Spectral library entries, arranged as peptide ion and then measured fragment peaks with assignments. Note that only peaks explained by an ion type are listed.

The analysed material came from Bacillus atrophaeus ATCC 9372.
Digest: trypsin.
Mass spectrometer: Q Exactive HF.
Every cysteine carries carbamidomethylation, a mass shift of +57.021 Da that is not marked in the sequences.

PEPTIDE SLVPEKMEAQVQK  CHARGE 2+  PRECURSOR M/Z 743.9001
129.102/15 <y1-H2O>
130.086/5 <y1-NH3>
147.113/11 <y1>
173.128/43 <a2>
199.107/8 <int PE-CO>
201.123/100 <b2>
227.102/18 <int PE>
228.132/4 <int QV>
257.161/9 <y2-H2O>
258.144/11 <y2-NH3>
275.170/12 <y2>
300.192/11 <b3>
355.197/14 <int PEK>
374.241/7 <y3>
481.259/11 <y8²⁺>
486.237/5 <int PEKM>
545.776/4 <y9²⁺>
573.338/12 <y5>
594.307/98 <y10²⁺>
615.275/5 <int PEKME>
643.839/13 <y11²⁺>
702.382/10 <y6>
833.417/21 <y7>
961.516/17 <y8>
1090.546/7 <y9>
1170.572/6 <y10-NH3>
1187.608/77 <y10>
Estimated confidence: 0.99

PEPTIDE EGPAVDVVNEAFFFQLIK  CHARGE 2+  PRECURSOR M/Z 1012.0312
141.102/9 <int PA-CO>
147.113/16 <y1>
169.097/26 <int PA>
226.119/13 <int GPA>
260.197/12 <y2>
266.113/75 <b3-H2O>
268.165/17 <int PAV>
284.123/18 <b3>
325.188/11 <int GPAV>
327.166/22 <a4>
337.150/83 <b4-H2O>
355.160/31 <b4>
373.280/15 <y3>
383.191/39 <int PAVD>
423.203/11 <int FFQ>
436.218/46 <b5-H2O>
454.227/27 <b5>
482.260/11 <int PAVDV>
501.339/26 <y4>
551.246/54 <b6-H2O>
569.258/15 <b6>
648.408/30 <y5>
650.309/15 <b7-H2O>
668.324/20 <b7>
795.474/30 <y6>
942.548/28 <y7>
1142.620/21 <y9>
1256.668/71 <y10>
1355.734/81 <y11>
1454.810/33 <y12>
1569.829/100 <y13>
1668.906/24 <y14>
Estimated confidence: 0.99

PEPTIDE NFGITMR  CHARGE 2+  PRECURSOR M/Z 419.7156
86.097/96 <imm. L/I>
87.056/10 <a1>
112.087/3 <imm. R-NH3>
120.081/66 <imm. F>
158.092/4 <y1-NH3>
175.118/22 <y1>
205.098/5 <int FG>
233.095/4 <int TM>
234.123/96 <a2>
245.092/4 <b2-NH3>
262.117/19 <b2>
272.162/5 <int GIT>
289.133/6 <y2-NH3>
302.115/3 <b3-NH3>
306.159/7 <y2>
319.139/9 <b3>
390.183/8 <y3-NH3>
407.206/48 <y3>
411.200/4 <precursor-NH3²⁺>
520.288/15 <y4>
560.279/4 <y5-NH3>
577.311/100 <y5>
Estimated confidence: 0.99